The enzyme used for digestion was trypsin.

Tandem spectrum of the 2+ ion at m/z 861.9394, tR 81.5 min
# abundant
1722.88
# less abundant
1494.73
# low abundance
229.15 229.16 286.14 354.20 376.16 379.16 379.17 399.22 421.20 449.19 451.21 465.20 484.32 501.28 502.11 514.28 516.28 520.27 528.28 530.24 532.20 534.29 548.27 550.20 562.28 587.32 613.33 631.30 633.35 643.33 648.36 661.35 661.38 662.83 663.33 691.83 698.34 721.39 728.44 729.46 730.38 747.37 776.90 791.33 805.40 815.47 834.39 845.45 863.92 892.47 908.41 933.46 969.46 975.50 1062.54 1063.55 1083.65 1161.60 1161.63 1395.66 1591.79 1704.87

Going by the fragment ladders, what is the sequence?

The precursor has m/z 861.9394 and charge 2+, which gives a neutral mass of 1721.864 Da.

With water plus a proton (19.018) as the starting point, the y ladder from the C-terminus reads:
y2 229.16: +210.14 = a gap that fits L/I + P (order open)
y4 484.32: +255.16 = a gap that fits R + V (order open)
y6 728.44: +244.12 = a gap that fits F + P, or L/I + M (order open)
y7 815.47: +87.03 = S
y8 975.50: +160.03 = C(+57.02)
y9 1062.54: +87.04 = S
y10 1161.60: +99.06 = V
How far from the last y ion to MH+? 561.27 = unidentified residues

b-ion ladder, read starting at the N-terminus, from a single proton (1.007):
b ion 399.22: +398.21 = unidentified residues
b ion 562.28: +163.06 = Y
b ion 661.35: +99.07 = V
b ion 908.41: +247.06 = a gap that fits C(+57.02) + S (order open)
b ion 1395.66: +487.25 = unidentified residues
b ion 1494.73: +99.07 = V
b ion 1591.79: +97.06 = P
From the final b ion to the full peptide (MH+, water subtracted): 113.07 = L/I

Joining the ladders at b 1395.66 and y 484.32: 156.10 = R

Partial sequence: <gap 398.21>YVSC(cam)S<gap 244.12>RVPL. L is written for L/I.

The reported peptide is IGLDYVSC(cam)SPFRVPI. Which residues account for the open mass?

Gap 398.21 -> IGLD (398.217)
Gap 244.12 -> PF (244.121)
The whole peptide comes to 1721.881 Da, against 1721.864 measured.

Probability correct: 99%
Annotated peaks:
229.16  y2+ +PI
484.32  y4+ +RV
728.44  y6+ +PF
815.47  y7+ +S
975.50  y8+ +C(cam)
1062.54  y9+ +S
1161.60  y10+ +V
662.83  y11++ +Y
776.90  y13++ +LD
805.40  y14++ +G
399.22  b4+
562.28  b5+ +Y
661.35  b6+ +V
908.41  b8+ +SC(cam)
1395.66  b12+
698.34  b12++
1494.73  b13+ +V
1591.79  b14+ +P
730.38  b7-H2O+
534.29  a5+
633.35  a6+
1722.88  parent+
286.14  internal GLD
465.20  internal DYVS
663.33  y11++ isotope
1063.55  y9+ isotope